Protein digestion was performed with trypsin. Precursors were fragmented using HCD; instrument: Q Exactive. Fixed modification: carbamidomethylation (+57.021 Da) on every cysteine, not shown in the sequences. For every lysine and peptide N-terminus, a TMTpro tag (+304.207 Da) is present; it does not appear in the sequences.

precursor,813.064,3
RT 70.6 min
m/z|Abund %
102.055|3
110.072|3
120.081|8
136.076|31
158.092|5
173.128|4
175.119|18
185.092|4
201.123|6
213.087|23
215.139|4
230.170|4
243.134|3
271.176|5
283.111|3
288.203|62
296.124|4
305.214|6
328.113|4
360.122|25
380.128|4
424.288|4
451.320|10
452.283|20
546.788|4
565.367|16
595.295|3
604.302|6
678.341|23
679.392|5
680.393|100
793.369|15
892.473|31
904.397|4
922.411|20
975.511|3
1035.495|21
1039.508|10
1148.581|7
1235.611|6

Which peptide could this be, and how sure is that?
1) FLDPDM[+15.9949]YSLLEDSTSDLR (99%)

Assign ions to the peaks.
175.119 is y1, 288.203 is y2, 678.341 is y6, 793.369 is y7, 922.411 is y8, 1035.495 is y9, 1148.581 is y10, 1235.611 is y11, 452.283 is b1, 565.367 is b2, 680.393 is b3, 892.473 is b5, 1039.508 is b6, 158.092 is y1-NH3, 271.176 is y2-NH3, 904.397 is y8-H2O, 975.511 is b6-CH4SO, 424.288 is a1, 173.128 is int SL-CO, 185.092 is int DP-CO, 201.123 is int SL, 213.087 is int DP, 215.139 is int LE-CO, 243.134 is int LE, 328.113 is int DPD, 360.122 is int PDM[+15.9949], 102.055 is Imm-E, 120.081 is Imm-F, 136.076 is Imm-Y, 305.214 is intact tag

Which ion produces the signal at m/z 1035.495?
The peak at m/z 1035.495 comes from y9, that is, the last 9 residues (LEDSTSDLR), charge 1+.

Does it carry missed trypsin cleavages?
No.

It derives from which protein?
GPN-loop GTPase 3 (GPN3, Q9UHW5), residues 190 to 207.